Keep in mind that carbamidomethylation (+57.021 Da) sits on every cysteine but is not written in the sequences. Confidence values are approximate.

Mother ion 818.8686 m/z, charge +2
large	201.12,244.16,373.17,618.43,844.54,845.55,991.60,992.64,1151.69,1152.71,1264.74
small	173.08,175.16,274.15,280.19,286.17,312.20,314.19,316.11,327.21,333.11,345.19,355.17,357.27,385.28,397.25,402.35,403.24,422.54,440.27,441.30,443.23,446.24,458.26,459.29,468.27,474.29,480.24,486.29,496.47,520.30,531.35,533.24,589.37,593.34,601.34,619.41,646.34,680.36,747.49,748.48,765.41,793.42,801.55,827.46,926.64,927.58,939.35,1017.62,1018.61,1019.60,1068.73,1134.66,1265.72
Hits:
1. GDAELCFPESENLR [99%]
Elemental formula: C68H105N19O26S | Share of listed intensity explained: 77% | Bond coverage: 11 of 13 | From protein: Transmembrane protein (TGME49_232260, A0A125YGI5) | Neutral mass: 1635.723 Da | Residues the ladder does not order: G1-D2, N12-L13
Peak annotations:
- 175.16: y(1)
- 402.35: y(3)
- 531.35: y(4)
- 618.43: y(5)
- 747.49: y(6)
- 844.54: y(7)
- 991.60: y(8)
- 496.47: y(8)(2+)
- 1151.69: y(9)
- 1264.74: y(10)
- 173.08: b(2)
- 244.16: b(3)
- 373.17: b(4)
- 486.29: b(5)
- 646.34: b(6)
- 793.42: b(7)
- 385.28: y(3)-NH3
- 601.34: y(5)-NH3
- 827.46: y(7)-NH3
- 1134.66: y(9)-NH3
- 355.17: b(4)-H2O
- 468.27: b(5)-H2O
- 345.19: a(4)
- 458.26: a(5)
- 765.41: a(7)
- 619.41: y(5) iso1
- 845.55: y(7) iso1
- 992.64: y(8) iso1
- 1152.71: y(9) iso1
- 1265.72: y(10) iso1

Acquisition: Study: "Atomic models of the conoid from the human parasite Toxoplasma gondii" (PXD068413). The sample was sourced from Toxoplasma gondii. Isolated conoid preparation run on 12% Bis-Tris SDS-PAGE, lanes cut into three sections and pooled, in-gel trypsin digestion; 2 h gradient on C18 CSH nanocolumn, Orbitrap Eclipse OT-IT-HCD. Cleaved with trypsin. The mass spectrometer was Orbitrap Eclipse. Fragment m/z values are accurate only to about 0.5.